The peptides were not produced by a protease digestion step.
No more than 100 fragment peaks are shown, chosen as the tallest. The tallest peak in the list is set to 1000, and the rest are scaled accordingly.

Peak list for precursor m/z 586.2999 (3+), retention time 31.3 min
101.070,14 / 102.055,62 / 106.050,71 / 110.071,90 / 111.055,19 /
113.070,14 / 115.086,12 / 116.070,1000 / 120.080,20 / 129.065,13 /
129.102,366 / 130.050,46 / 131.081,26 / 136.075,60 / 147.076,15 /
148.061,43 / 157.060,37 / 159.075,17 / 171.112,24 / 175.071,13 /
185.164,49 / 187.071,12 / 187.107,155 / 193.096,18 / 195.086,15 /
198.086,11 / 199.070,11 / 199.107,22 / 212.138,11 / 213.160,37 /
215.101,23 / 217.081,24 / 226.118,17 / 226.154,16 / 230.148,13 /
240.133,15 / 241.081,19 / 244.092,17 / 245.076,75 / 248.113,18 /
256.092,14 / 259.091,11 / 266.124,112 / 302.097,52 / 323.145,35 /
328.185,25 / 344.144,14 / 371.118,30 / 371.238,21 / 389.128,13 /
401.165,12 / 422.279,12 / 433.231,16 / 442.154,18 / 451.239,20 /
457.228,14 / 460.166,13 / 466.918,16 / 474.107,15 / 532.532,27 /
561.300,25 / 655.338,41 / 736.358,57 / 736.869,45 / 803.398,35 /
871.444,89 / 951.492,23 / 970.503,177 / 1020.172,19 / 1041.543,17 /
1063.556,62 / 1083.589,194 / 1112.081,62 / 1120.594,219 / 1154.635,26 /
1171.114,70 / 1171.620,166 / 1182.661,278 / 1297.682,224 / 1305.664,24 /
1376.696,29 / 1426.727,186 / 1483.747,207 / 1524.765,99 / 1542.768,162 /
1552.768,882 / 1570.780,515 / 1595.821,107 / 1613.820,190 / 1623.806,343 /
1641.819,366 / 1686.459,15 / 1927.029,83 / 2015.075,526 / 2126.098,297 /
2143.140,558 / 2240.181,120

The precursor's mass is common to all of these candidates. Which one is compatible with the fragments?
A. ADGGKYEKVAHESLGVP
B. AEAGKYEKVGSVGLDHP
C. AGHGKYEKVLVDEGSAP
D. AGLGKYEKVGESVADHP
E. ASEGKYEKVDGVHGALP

Candidate C: AGHGKYEKVLVDEGSAP. The counts of b and y ions that match are 5 for A, 2 for B, 15 for C, 3 for D and 4 for E.

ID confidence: near certain
Ion assignments:
- y1, 116.070
- b15-H2O, 1552.768
- b15, 1570.780
- b16, 1641.819
- b16-H2O, 1623.806
- b11, 1182.661
- b12, 1297.682
- b14, 1483.747
- b10, 1083.589
- a16, 1613.820
- b13, 1426.727
- b9, 970.503
- y2, 187.107
- b3, 266.124
- imm. H, 110.071
- b8, 871.444
- int(DE), 245.076
- imm. E, 102.055
- imm. Y, 136.075
- int(DEG), 302.097
- int(VL-CO), 185.164
- int(VL), 213.160
- b4, 323.145
- int(SA-CO), 131.081
- int(LVD), 328.185
- int(DE-CO), 217.081
- int(VD), 215.101
- b5, 451.239
- b2-H2O, 111.055
- b3-H2O, 248.113
- int(SA), 159.075
- b5-H2O, 433.231
- int(GH), 195.086
- int(VDE), 344.144
- int(LVDE), 457.228
- a2, 101.070
- b2, 129.065
- int(DEGS), 389.128
- int(VDEG), 401.165
- int(EG), 187.071